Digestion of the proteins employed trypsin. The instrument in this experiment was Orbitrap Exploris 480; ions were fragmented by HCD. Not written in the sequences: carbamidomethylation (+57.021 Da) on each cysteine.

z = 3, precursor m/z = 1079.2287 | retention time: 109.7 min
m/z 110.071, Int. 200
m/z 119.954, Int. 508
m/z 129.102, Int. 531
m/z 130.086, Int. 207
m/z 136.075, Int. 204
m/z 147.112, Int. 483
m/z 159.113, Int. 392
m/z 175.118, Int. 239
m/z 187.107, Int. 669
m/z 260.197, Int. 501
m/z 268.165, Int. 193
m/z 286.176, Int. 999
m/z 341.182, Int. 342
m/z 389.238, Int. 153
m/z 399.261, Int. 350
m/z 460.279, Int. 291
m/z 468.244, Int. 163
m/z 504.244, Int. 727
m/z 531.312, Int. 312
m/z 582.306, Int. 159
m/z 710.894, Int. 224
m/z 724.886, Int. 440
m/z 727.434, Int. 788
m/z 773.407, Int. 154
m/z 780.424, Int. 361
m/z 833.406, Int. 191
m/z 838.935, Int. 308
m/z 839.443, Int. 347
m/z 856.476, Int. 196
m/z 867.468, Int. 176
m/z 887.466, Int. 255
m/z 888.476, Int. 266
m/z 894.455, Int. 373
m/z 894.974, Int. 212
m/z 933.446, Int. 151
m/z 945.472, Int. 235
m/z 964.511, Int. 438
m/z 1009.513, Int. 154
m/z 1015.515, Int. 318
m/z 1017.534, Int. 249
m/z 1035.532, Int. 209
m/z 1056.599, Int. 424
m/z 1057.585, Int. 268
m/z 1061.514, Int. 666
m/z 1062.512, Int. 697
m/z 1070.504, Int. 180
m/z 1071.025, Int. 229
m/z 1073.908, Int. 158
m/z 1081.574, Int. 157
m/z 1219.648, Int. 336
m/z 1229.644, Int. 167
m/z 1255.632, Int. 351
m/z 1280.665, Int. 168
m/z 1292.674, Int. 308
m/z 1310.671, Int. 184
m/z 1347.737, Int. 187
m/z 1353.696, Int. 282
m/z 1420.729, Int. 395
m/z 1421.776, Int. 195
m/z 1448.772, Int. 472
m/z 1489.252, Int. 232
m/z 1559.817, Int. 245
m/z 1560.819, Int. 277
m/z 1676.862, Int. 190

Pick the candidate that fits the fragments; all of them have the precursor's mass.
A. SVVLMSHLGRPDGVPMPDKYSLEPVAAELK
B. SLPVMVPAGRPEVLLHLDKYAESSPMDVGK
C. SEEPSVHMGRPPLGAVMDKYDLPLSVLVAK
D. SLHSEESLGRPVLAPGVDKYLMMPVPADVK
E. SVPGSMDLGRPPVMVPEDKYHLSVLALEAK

Candidate A. Counting the matched b and y ions gives 25 for A, 1 for B, 3 for C, 3 for D and 5 for E.

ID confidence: firm
Fragment ions: y1 = 147.112 | y2 = 260.197 | y3 = 389.238 | y4 = 460.279 | y5 = 531.312 | y7 = 727.434 | y8 = 856.476 | y10 = 1056.599 | y11 = 1219.648 | y12 = 1347.737 | y14 = 1559.817 | y14²⁺ = 780.424 | y16²⁺ = 894.455 | y25²⁺ = 1353.696 | b2 = 187.107 | b3 = 286.176 | b4 = 399.261 | b8 = 867.468 | b12 = 1292.674 | b14 = 1448.772 | b14²⁺ = 724.886 | b15²⁺ = 773.407 | b16 = 1676.862 | b16²⁺ = 838.935 | b17²⁺ = 887.466 | y1-H2O = 129.102 | y1-NH3 = 130.086 | y8-NH3 = 839.443 | b3-H2O = 268.165 | a2 = 159.113 | internal PDK = 341.182 | internal PVAAE = 468.244 | internal PDKY = 504.244 | imm(H) = 110.071 | imm(Y) = 136.075 | y14 13C = 1560.819